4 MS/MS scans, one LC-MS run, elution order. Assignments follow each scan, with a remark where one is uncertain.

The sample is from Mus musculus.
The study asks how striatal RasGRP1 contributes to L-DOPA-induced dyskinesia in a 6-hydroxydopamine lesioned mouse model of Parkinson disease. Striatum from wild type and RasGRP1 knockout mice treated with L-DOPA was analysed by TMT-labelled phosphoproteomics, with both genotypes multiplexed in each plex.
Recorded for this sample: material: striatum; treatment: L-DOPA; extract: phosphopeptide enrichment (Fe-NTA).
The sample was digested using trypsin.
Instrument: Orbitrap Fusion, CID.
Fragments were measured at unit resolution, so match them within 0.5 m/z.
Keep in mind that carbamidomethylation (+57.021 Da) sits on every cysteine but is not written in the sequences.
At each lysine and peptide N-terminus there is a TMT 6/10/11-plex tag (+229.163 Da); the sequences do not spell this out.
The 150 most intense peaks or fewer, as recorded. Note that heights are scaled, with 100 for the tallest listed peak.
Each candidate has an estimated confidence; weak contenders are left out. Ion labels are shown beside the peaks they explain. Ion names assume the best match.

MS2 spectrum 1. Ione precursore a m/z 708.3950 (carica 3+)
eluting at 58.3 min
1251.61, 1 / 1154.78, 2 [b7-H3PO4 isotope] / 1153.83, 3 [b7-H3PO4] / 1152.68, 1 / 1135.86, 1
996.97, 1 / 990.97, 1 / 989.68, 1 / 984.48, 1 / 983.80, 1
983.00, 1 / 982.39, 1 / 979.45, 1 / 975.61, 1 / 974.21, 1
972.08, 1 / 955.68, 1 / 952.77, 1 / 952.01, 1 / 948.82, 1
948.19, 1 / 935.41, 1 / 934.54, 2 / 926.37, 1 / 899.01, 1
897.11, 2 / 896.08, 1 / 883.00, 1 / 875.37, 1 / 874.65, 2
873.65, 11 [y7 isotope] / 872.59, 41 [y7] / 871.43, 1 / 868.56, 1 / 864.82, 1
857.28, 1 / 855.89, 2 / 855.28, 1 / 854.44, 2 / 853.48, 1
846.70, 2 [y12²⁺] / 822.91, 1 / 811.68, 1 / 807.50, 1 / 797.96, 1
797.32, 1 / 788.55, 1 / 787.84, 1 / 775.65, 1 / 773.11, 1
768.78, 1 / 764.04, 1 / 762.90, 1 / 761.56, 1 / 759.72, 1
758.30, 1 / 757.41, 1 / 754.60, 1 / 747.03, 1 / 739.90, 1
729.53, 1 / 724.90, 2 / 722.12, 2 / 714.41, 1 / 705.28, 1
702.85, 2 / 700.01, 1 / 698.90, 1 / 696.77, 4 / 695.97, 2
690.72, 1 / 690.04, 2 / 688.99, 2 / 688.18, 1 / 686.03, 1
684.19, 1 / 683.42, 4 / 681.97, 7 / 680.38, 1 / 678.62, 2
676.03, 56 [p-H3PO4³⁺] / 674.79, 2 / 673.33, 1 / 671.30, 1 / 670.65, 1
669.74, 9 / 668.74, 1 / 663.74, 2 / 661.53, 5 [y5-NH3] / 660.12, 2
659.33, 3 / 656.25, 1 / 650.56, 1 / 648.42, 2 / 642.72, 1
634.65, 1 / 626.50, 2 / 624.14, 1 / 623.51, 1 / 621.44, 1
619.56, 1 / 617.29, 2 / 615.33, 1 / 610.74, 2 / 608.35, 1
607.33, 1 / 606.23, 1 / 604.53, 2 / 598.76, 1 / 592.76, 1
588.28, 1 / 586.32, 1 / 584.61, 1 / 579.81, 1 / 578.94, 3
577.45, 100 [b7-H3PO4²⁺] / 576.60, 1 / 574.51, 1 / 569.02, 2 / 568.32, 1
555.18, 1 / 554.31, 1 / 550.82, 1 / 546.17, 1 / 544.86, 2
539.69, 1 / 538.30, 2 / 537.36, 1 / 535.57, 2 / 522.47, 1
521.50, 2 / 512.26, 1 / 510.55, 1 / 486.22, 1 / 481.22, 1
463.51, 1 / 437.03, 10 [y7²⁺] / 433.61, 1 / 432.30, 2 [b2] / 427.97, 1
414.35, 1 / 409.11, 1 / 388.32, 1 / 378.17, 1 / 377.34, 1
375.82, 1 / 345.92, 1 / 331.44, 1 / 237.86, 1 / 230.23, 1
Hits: {"TTPS[Phospho]PKTPPGSASK": "65%", "TTPSPKT[Phospho]PPGSASK": "30%"}

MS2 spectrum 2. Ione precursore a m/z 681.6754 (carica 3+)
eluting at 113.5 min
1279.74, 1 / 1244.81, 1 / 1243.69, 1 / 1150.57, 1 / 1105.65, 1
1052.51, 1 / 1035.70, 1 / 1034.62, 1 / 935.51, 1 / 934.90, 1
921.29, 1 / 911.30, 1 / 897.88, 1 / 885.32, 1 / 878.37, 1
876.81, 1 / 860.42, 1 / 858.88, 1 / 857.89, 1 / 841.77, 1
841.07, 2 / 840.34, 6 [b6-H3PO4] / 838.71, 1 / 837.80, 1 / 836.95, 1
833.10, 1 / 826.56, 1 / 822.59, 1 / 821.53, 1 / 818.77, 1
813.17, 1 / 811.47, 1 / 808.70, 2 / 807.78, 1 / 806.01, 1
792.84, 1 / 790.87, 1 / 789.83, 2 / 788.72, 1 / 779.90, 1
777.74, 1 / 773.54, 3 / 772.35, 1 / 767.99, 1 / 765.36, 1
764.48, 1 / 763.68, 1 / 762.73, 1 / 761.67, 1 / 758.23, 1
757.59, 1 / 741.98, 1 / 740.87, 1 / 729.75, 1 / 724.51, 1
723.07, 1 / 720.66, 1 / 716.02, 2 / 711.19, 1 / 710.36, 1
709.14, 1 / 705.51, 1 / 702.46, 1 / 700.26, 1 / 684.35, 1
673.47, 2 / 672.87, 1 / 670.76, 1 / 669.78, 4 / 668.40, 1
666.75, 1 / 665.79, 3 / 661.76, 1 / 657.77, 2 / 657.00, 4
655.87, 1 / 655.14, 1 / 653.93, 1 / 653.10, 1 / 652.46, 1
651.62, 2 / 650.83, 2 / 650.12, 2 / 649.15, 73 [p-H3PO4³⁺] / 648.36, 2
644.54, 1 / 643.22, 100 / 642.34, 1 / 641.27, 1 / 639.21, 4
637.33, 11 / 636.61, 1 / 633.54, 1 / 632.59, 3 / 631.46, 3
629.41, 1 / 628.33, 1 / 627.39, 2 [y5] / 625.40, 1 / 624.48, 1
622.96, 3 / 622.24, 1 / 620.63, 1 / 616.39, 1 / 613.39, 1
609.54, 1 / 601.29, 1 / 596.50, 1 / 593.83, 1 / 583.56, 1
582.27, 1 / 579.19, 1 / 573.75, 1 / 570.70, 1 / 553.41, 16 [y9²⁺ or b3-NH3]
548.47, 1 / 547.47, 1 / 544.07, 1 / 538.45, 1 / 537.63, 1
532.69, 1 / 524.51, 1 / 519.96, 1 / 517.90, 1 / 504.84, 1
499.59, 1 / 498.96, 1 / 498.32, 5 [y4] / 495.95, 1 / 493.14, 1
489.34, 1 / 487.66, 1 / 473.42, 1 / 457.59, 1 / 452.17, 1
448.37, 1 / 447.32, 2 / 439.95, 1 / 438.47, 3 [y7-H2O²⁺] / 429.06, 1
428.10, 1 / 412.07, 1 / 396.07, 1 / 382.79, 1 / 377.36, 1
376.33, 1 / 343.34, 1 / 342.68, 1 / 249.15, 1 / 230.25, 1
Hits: {"LNINSS[Phospho]PDEHEPLLR": "60%", "LNINS[Phospho]SPDEHEPLLR": "30%"}

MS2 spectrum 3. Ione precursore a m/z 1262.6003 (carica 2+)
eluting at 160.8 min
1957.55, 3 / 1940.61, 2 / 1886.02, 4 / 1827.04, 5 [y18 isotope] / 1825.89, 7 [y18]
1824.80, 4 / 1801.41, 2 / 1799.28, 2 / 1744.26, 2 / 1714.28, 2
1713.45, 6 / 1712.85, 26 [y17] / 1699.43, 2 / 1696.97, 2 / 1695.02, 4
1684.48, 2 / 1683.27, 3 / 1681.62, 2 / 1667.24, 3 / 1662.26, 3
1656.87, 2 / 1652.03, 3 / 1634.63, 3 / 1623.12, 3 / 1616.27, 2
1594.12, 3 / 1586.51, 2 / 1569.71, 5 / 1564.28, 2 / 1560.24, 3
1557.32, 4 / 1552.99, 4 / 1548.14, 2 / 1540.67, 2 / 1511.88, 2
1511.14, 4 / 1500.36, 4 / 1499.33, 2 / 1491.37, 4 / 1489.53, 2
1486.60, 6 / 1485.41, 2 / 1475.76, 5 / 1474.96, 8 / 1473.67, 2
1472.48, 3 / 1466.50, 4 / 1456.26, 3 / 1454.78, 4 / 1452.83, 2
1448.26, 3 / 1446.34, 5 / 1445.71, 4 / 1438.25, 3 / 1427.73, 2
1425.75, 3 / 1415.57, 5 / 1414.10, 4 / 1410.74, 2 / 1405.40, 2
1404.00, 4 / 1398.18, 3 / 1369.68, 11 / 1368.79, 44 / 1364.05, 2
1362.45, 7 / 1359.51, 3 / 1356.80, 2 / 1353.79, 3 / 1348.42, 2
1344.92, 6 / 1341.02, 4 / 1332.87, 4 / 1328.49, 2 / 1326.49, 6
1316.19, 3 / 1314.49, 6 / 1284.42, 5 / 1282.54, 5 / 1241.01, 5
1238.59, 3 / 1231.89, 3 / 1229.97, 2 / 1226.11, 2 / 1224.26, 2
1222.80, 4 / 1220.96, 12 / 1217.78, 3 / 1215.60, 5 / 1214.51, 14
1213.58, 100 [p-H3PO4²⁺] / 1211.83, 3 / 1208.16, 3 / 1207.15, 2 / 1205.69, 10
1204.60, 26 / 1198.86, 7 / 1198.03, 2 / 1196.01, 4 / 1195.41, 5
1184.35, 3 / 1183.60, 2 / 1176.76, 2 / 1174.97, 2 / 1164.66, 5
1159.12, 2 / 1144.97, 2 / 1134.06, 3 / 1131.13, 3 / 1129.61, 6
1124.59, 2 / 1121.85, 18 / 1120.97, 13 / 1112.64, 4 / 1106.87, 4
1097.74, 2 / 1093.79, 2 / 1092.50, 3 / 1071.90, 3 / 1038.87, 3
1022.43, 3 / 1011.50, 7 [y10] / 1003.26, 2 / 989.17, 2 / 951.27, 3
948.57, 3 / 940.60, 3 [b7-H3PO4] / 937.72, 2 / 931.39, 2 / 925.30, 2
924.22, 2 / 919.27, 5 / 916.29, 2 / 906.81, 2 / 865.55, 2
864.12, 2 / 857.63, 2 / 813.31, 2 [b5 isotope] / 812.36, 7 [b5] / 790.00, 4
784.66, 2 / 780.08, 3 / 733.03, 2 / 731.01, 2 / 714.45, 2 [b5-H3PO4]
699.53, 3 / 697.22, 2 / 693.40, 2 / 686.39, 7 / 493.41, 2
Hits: {"S[Phospho]SSQIPEGFGLTSGGSNYSLAR": "40%", "SS[Phospho]SQIPEGFGLTSGGSNYSLAR": "25%", "SSS[Phospho]QIPEGFGLTSGGSNYSLAR": "20%"}

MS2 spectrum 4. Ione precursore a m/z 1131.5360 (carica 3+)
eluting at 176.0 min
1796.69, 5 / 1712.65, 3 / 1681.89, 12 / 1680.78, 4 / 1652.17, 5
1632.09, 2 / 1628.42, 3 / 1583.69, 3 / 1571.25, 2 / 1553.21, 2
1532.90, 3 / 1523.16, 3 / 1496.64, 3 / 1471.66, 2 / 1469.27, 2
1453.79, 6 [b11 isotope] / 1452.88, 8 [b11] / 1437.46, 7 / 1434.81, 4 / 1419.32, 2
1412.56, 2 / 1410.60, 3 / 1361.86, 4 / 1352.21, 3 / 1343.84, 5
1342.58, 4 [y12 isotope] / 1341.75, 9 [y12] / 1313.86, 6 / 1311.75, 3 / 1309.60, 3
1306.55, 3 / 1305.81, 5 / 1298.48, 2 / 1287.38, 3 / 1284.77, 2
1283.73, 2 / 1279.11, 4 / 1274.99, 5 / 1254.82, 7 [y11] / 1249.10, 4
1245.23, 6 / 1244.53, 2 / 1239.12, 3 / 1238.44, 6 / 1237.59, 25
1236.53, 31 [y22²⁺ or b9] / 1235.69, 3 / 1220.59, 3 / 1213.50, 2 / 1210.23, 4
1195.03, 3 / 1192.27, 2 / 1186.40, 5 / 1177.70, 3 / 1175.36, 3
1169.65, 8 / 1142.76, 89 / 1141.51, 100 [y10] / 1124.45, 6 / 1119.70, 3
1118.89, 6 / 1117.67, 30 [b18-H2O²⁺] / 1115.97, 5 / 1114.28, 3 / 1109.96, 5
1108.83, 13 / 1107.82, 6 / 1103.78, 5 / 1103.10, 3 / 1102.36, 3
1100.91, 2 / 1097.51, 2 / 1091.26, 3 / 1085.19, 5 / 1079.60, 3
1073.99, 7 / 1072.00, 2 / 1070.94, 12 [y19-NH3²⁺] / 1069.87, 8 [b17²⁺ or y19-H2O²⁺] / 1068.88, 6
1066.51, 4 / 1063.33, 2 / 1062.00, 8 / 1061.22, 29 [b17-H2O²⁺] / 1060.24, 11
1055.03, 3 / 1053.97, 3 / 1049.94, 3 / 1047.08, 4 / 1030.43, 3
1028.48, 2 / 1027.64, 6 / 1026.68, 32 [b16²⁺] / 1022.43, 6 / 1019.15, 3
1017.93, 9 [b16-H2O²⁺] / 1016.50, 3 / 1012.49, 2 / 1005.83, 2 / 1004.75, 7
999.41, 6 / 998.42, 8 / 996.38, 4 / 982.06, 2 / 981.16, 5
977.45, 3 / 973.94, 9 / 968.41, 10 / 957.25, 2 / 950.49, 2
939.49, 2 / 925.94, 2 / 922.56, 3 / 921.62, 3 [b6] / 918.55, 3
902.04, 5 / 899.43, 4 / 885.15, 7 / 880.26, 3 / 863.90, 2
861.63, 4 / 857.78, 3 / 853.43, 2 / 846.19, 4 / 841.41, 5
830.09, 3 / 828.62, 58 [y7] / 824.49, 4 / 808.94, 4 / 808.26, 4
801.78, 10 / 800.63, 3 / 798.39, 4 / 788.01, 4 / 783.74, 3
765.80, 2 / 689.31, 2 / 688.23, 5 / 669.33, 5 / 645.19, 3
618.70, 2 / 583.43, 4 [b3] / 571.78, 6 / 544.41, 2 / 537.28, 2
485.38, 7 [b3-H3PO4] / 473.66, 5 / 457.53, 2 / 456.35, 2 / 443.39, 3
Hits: {"ATT[Phospho]PQLTDVSEDLDQQSLPSEPEEALNR": "60%", "AT[Phospho]TPQLTDVSEDLDQQSLPSEPEEALNR": "20%", "ATTPQLT[Phospho]DVSEDLDQQSLPSEPEEALNR": "10%"}